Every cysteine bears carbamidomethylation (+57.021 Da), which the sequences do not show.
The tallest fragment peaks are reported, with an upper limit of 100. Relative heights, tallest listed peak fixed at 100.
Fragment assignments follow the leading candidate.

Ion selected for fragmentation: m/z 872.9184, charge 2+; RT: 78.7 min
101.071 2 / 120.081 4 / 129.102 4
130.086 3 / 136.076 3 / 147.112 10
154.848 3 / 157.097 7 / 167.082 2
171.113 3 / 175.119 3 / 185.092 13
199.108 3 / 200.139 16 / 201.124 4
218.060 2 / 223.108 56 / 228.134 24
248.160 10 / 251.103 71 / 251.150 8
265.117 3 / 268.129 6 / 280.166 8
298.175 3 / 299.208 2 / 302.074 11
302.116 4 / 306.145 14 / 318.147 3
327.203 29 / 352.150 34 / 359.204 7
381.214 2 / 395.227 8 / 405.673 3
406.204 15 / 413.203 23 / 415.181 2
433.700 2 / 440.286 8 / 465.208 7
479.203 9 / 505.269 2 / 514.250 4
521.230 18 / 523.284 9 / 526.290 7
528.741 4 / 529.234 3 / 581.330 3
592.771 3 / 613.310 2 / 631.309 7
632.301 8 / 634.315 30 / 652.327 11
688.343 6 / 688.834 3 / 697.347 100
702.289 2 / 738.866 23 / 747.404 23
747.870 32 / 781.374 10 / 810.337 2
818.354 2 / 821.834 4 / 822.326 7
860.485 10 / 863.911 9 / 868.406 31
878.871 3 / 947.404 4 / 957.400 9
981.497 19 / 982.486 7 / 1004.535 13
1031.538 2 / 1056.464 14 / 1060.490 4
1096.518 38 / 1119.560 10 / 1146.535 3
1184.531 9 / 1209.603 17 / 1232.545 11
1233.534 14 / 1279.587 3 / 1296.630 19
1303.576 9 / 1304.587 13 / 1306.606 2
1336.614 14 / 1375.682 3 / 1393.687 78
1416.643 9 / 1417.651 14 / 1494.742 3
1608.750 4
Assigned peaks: 147.112 [y(1)] | 248.160 [y(2)] | 395.227 [y(3)] | 523.284 [y(4)] | 652.327 [y(5)] | 781.374 [y(6)] | 868.406 [y(7)] | 981.497 [y(8)] | 1096.518 [y(9)] | 1209.603 [y(10)] | 1296.630 [y(11)] | 1393.687 [y(12)] | 697.347 [y(12)++] | 1494.742 [y(13)] | 747.870 [y(13)++] | 251.103 [b(2)] | 352.150 [b(3)] | 129.102 [y(1)-H2O] | 130.086 [y(1)-NH3] | 634.315 [y(5)-H2O] | 1375.682 [y(12)-H2O] | 688.343 [y(12)-H2O++] | 688.834 [y(12)-NH3++] | 738.866 [y(13)-H2O++] | 631.309 [b(6)-H2O] | 223.108 [a(2)] | 863.911 [precursor-H2O++] | 157.097 [internal PS-CO] | 167.082 [internal PS-H2O] | 171.113 [internal TP-CO] | 185.092 [internal PS] | 199.108 [internal TP] | 201.124 [internal SL] | 265.117 [internal YT] | 280.166 [internal PSL-H2O] | 298.175 [internal PSL] | 413.203 [internal PSLD] | 526.290 [internal PSLDL] | 101.071 [imm Q] | 120.081 [imm F] | 136.076 [imm Y]
Candidate peptides: {"SYTPSLDLSEEQFTK": "confident"}
Elemental formula: C77H117N17O29
Mass error: +1.1 ppm
Precursor neutral mass: 1743.822 Da
Peptide ends: one end was not made by the enzyme

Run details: Sample species: Arabidopsis thaliana. Recorded for this sample: strain: Columbia-0; genotype: wild type. Digestion protease: trypsin. MS instrument: Q Exactive HF | fragmentation: HCD.